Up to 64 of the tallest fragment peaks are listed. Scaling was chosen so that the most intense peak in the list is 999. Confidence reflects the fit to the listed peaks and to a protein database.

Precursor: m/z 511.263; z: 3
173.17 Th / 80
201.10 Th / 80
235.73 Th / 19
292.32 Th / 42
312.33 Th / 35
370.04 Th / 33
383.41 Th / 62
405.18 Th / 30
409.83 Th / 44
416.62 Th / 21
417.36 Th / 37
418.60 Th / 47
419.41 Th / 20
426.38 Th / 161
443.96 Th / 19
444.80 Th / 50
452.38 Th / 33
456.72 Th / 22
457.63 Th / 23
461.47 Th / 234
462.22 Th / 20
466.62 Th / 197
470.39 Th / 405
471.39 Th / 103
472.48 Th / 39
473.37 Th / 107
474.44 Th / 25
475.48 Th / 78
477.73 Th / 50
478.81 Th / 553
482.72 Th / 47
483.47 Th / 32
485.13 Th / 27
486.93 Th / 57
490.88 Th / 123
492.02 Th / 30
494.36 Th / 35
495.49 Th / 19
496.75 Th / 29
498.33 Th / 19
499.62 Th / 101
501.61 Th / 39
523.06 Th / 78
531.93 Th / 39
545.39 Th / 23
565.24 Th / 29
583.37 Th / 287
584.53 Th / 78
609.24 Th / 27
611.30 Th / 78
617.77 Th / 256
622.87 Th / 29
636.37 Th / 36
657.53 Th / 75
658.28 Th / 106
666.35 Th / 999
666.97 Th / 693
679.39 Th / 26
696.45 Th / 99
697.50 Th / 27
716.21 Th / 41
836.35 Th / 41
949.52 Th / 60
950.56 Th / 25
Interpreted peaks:
* 312.33 = y2
* 470.39 = y4
* 583.37 = y5
* 696.45 = y6
* 461.47 = y8++
* 622.87 = y10++
* 666.35 = y11++
* 201.10 = b2
* 611.30 = b5
* 836.35 = b7
* 949.52 = b8
* 531.93 = b9++
* 482.72 = b9-H3PO4++
* 173.17 = a2
* 426.38 = b8-H3PO4++ or b4-H2O
* 466.62 = b8-H2O++ or b8-NH3++
* 478.81 = parent-H3PO4+++
* 471.39 = y4 isotope
* 584.53 = y5 isotope
* 697.50 = y6 isotope
* 950.56 = b8 isotope
Ranked matches:
  TVSRS(+79.97)PQLLSAHR (0.98)
Mods: phosphorylation on S5 | Chemical formula: C61H107N22O22P | Calculated monoisotopic mass: 1530.7668 Da | Intensity explained: 57% | Bond coverage: 7 of 12 | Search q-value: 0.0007 | Protein: Rho guanine nucleotide exchange factor 26 (Arhgef26, D3YYY8) | Residues: 75-87 | Measured neutral mass: 1530.767 Da | Order not fixed by the main ion series: T1-V2, R4-S5, P6-Q7, S10-A11, H12-R13

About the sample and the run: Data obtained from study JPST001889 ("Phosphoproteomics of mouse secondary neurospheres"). Source organism: Mus musculus. Sample conditions: material: secondary neurospheres (neural stem cells). Proteins were digested with trypsin. For these measurements the instrument was LTQ Orbitrap. The fragment scans are low resolution (about ±0.5 m/z).